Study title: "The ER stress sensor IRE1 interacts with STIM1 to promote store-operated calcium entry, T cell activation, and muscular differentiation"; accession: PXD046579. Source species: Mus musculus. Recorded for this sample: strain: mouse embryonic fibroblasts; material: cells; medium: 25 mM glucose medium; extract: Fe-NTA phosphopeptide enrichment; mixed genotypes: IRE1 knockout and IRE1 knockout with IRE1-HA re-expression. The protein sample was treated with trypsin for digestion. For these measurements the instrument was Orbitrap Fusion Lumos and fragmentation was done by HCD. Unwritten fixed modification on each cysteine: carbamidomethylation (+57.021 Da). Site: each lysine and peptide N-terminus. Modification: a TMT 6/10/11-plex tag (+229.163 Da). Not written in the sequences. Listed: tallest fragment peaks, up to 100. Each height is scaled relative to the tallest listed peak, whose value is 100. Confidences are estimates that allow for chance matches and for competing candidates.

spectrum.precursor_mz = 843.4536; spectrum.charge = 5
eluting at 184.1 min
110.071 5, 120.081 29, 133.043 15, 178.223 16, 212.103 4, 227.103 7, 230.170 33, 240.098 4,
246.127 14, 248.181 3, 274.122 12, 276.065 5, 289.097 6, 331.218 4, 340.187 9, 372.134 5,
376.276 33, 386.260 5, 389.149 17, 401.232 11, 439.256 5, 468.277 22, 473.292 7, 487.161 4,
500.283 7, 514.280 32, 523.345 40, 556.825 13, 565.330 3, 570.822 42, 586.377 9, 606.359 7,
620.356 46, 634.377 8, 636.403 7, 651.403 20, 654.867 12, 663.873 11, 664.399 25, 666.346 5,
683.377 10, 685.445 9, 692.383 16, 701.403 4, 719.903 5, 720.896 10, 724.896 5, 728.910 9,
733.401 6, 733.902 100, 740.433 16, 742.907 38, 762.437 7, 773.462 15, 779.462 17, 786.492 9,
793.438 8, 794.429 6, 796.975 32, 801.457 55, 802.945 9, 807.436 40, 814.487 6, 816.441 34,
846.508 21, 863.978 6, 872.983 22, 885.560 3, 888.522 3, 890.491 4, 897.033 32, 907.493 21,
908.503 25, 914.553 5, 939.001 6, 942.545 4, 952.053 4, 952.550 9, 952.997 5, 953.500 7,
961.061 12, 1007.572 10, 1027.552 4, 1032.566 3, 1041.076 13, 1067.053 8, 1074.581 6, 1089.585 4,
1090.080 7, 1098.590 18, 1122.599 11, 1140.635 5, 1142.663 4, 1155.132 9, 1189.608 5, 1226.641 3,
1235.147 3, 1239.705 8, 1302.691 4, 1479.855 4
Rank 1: THPVHPELVSGTFLCLDCQTVIKDVEQQFK, probability 99%
Modifications: only the fixed ones
Elemental formula: C180[13C]12H305N44[15N]3O54S2
Mass error: -0.1 ppm
Cleavages seen: 28 of 29
From protein: DNA replication licensing factor MCM6 (Mcm6, P97311)
Taxon: Mus musculus
Neutral mass: 4212.232 Da
Order not fixed by the main ion series: P6-E7
Fragment assignments:
| m/z | ion |
|---|---|
| 733.902 | b12-H2O(2+) |
| 801.457 | b5 |
| 620.356 | b9(2+) |
| 570.822 | b8(2+) |
| 523.345 | y2 |
| 807.436 | b13-H2O(2+) |
| 742.907 | b12(2+) |
| 816.441 | b13(2+) |
| 230.170 | tag ion |
| 376.276 | y1 |
| 514.280 | b7(2+) |
| 796.975 | y9(2+) |
| 897.033 | y11(2+) |
| 120.081 | F immonium |
| 664.399 | b4 |
| 908.503 | y5 |
| 468.277 | b2 |
| 872.983 | b14(2+) |
| 846.508 | y10(2+) |
| 651.403 | y3 |
| 1098.590 | y14(2+) |
| 779.462 | y4 |
| 389.149 | int. CLD |
| 740.433 | y8(2+) |
| 692.383 | b11(2+) |
| 133.043 | C(cam) immonium |
| 773.462 | a5 |
| 246.127 | int. LC-CO |
| 1041.076 | y13(2+) |
| 654.867 | b10-H2O(2+) |
| 961.061 | y12(2+) |
| 274.122 | int. LC |
| 1122.599 | y7 |
| 401.232 | b5(2+) |
| 663.873 | b10(2+) |
| 683.377 | b11-H2O(2+) |
| 1007.572 | y6 |
| 340.187 | int. PEL |
| 586.377 | int. IKD |
| 685.445 | int. VIKD |
| 952.550 | y12-NH3(2+) |
| 1155.132 | y15(2+) |
| 1067.053 | b17(2+) |
| 1239.705 | b9 |
| 634.377 | y3-NH3 |
| 473.292 | int. KD |
| 636.403 | a4 |
| 762.437 | y4-NH3 |
| 1090.080 | y14-NH3(2+) |
| 953.500 | b15(2+) iso1 |
| 227.103 | int. PE |
| 289.097 | int. CQ |
| 863.978 | b14-H2O(2+) |
| 1140.635 | b8 |
| 276.065 | int. DC |
| 110.071 | H immonium |
| 439.256 | int. PELV |
| 952.997 | b15(2+) |
| 331.218 | b1 |
| 1089.585 | y14-H2O(2+) |
| 1479.855 | y8 |
| 1027.552 | b7 |
| 701.403 | int. KDVE |
| 952.053 | y12-H2O(2+) |
| 890.491 | y5-H2O |
| 1235.147 | y16(2+) |
| 1226.641 | y16-NH3(2+) |
| 565.330 | b3 |
| 888.522 | y11-NH3(2+) |
| 1032.566 | y13-NH3(2+) |